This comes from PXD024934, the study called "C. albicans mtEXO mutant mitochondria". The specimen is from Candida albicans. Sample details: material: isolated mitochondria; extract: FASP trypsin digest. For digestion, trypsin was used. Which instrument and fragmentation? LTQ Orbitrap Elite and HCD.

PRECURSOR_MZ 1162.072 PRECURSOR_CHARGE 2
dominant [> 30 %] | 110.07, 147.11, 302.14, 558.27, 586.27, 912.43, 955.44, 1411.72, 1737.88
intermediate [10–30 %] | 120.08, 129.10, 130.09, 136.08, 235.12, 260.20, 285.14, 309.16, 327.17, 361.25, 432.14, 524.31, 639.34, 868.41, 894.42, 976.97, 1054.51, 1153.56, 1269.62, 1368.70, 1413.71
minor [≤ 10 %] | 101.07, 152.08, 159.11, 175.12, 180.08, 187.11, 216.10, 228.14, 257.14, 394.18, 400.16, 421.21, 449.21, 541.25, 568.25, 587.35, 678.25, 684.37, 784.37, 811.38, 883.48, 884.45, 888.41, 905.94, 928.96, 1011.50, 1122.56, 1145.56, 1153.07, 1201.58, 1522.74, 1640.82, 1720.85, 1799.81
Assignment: SVDFHPTQPLFVSGGDDYTIK (confident)
Mods: none; Formula: C106H155N25O34; Bond coverage: 17 of 20; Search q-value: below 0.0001; Species: Candida albicans; Neutral mass: 2322.129 Da; Order not shown by the fragments: S1-V2, P9-L10, G15-D16
Fragment assignments: 101.07 = Imm-Q | 110.07 = Imm-H | 120.08 = Imm-F | 129.10 = y1-H2O | 130.09 = y1-NH3 | 136.08 = Imm-Y | 147.11 = y1 | 159.11 = a2 | 187.11 = b2 | 235.12 = int(HP) | 257.14 = int(FH-CO) | 260.20 = y2 | 285.14 = int(FH) | 302.14 = b3 | 309.16 = int(PTQ-H2O) | 327.17 = int(PTQ) | 361.25 = y3 | 400.16 = int(DFH) | 421.21 = a4 | 449.21 = b4 | 524.31 = y4 | 558.27 = a5 | 568.25 = b5-H2O | 586.27 = b5 | 639.34 = y5 | 784.37 = b7 | 811.38 = y7 | 868.41 = y8 | 894.42 = b8-H2O | 912.43 = b8 | 928.96 = y17-H2O^2 | 955.44 = y9 | 1011.50 = y18^2 | 1054.51 = y10 | 1122.56 = b10 | 1153.07 = precursor-H2O^2 | 1153.56 = precursor-NH3^2 | 1201.58 = y11 | 1269.62 = b11 | 1368.70 = b12 | 1411.72 = y13 | 1522.74 = y14-NH3 | 1640.82 = y15 | 1720.85 = y16-NH3 | 1737.88 = y16 | 1799.81 = b17